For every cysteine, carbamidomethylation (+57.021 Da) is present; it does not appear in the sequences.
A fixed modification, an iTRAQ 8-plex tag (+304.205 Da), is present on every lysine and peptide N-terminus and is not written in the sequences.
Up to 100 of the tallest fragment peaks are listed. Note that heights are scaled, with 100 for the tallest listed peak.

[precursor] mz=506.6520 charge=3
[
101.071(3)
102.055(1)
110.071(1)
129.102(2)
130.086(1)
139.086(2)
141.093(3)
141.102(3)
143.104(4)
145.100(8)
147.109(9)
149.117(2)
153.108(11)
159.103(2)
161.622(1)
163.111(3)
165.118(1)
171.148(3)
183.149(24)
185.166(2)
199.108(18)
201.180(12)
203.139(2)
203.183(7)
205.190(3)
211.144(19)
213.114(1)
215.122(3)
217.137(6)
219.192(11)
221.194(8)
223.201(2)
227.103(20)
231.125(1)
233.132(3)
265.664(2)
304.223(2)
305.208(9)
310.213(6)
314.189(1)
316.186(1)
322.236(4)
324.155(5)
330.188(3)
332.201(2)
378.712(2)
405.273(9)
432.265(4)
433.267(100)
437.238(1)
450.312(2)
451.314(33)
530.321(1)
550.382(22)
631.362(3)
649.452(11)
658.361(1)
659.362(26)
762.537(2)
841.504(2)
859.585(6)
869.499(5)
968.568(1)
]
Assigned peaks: 451.314 = y1 +K, 550.382 = y2 +V, 649.452 = y3 +V, 762.537 = y4 +L, 859.585 = y5 +P, 433.267 = b1 +Q, 530.321 = b2 +P, 659.362 = b3 +E, 869.499 = b5 +PL, 968.568 = b6 +V, 405.273 = a1, 631.362 = a3, 841.504 = a5, 183.149 = internal-PL-CO, 199.108 = internal-PE-CO, 211.144 = internal-PL, 227.103 = internal-PE, 310.213 = internal-PLV, 324.155 = internal-PEP, 437.238 = internal-PEPL, 101.071 = imm Q, 102.055 = imm E, 305.208 = tag ion
Potential peptides:
- QPEPLVVK [0.99]
Chemical formula: C56[13C]14H120N16[15N]2O18 | Monoisotopic mass: 1516.9438 Da | Intensity explained: 69% | Cleavages seen: 7 of 7 | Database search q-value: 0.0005 | Neutral mass: 1516.934 Da | Specificity: one end was not made by the enzyme

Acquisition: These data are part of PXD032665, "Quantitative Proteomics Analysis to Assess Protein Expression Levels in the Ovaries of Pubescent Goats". Origin (species): Capra hircus. Sample details: strain: Anhui white goat; material: ovary; itraq mix: prepubertal and pubertal ovaries. Digest: trypsin. Measured on Q Exactive HF.